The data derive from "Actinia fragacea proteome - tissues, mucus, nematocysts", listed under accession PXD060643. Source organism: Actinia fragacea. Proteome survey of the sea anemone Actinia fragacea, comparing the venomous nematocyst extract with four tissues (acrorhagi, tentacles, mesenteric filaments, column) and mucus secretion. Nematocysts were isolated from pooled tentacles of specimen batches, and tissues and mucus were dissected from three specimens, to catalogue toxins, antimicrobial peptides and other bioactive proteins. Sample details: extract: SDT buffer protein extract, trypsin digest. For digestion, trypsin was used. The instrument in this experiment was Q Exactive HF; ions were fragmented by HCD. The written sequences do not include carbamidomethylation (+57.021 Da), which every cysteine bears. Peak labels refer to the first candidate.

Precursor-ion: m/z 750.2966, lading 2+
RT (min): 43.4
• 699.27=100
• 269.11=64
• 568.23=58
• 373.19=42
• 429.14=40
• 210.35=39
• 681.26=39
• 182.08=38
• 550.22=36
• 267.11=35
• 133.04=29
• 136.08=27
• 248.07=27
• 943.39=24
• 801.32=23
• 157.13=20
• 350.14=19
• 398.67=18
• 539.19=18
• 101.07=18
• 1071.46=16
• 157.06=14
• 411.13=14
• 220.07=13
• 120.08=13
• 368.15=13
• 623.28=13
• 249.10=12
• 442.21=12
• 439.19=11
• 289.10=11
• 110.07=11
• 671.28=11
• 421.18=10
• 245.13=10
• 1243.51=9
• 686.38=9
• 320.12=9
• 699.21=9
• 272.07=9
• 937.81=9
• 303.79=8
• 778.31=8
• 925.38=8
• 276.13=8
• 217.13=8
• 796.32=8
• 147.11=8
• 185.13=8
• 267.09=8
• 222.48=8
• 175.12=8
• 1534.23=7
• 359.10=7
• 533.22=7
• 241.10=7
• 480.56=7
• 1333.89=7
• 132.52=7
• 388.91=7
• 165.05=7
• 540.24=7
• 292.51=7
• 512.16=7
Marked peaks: 101.07 imm. Q, 110.07 imm. H, 120.08 imm. F, 133.04 imm. C(cam), 136.08 imm. Y, 182.08 y_1, 217.13 internal PF-CO, 220.07 internal CS-CO, 245.13 internal PF, 248.07 internal CS, 249.10 b_2-H2O, 267.11 b_2, 269.11 y_2, 276.13 internal FQ, 289.10 internal QC, 350.14 b_6++, 368.15 b_3, 373.19 internal PFQ, 398.67 b_7++, 411.13 y_3-H2O, 421.18 b_4-H2O, 429.14 y_3, 439.19 b_4, 533.22 internal PFQC, 539.19 y_4-H2O, 540.24 a_5, 550.22 b_5-H2O, 568.23 b_5, 671.28 a_6, 681.26 b_6-H2O, 699.27 b_6, 778.31 b_7-H2O, 796.32 b_7, 801.32 y_6, 925.38 b_8-H2O, 943.39 b_8, 1071.46 b_9
Plausible peptides:
- EHTAEMPFQCSY [near certain, 99%]
Modifications: only the fixed ones | Theoretical neutral mass: 1498.5857 Da | Error: -4.7 ppm | Cleavages seen: 10 of 11 | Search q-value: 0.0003 | Protein match: ZP domain-containing protein-like (LOC116301744, A0A6P8IIX3) | Protein positions: 128-139 | Peptide ends: one end was not made by the enzyme | Residues whose order the peaks leave open: E1-H2